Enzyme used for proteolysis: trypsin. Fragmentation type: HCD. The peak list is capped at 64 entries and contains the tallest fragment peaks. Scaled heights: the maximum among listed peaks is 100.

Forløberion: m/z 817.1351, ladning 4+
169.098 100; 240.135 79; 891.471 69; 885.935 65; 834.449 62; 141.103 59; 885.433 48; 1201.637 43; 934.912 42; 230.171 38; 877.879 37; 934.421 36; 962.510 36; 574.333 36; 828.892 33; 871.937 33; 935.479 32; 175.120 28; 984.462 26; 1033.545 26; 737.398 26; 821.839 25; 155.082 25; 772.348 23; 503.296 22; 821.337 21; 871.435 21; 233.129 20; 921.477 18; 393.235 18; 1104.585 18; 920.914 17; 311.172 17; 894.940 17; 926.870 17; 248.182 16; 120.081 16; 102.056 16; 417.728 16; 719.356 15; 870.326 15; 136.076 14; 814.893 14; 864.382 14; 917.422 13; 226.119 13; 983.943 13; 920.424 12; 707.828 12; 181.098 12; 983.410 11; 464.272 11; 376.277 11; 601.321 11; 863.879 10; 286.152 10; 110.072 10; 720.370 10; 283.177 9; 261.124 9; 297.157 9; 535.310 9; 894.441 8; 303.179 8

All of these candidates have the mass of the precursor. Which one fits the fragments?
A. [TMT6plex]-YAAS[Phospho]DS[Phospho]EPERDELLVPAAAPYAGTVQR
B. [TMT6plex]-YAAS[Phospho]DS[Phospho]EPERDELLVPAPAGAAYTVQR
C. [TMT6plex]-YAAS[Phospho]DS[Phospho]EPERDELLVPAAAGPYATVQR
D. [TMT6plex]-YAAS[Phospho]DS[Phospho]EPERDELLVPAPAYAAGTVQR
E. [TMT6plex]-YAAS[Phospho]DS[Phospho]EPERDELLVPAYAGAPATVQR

C
Matched b and y ions by option: 15 for A, 14 for B, 19 for C, 13 for D and 14 for E.

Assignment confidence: near certain, 99%
Peak annotations: {"y1+ +R": 175.120, "y2+ +Q": 303.179, "y4+ +TV": 503.296, "y5+ +A": 574.333, "y6+ +Y": 737.398, "y7+ +P": 834.449, "y7++": 417.728, "y8+ +G": 891.471, "y9+ +A": 962.510, "y10+ +A": 1033.545, "y11+ +A": 1104.585, "y12+ +P": 1201.637, "y12++": 601.321, "b1+ +[TMT6plex]-Y": 393.235, "b2+ +A": 464.272, "b3+ +A": 535.310, "b12++": 870.326, "b13++ +L": 926.870, "b14++ +L": 983.410, "y2-NH3+": 286.152, "y6-NH3+": 720.370, "b5-H3PO4+": 719.356, "b12-H3PO4++": 821.337, "b13-H3PO4++": 877.879, "b14-H3PO4++": 934.421, "int(PA-CO)": 141.103, "int(GP)": 155.082, "int(PA)": 169.098, "int(AGP)": 226.119, "int(PY-CO)": 233.129, "int(PAA)": 240.135, "int(PY)": 261.124, "int(AAGP)": 297.157, "int(PAAA)": 311.172, "imm. E": 102.056, "imm. Y": 136.076, "intact tag": 230.171, "b12-H3PO4++ M+1": 821.839}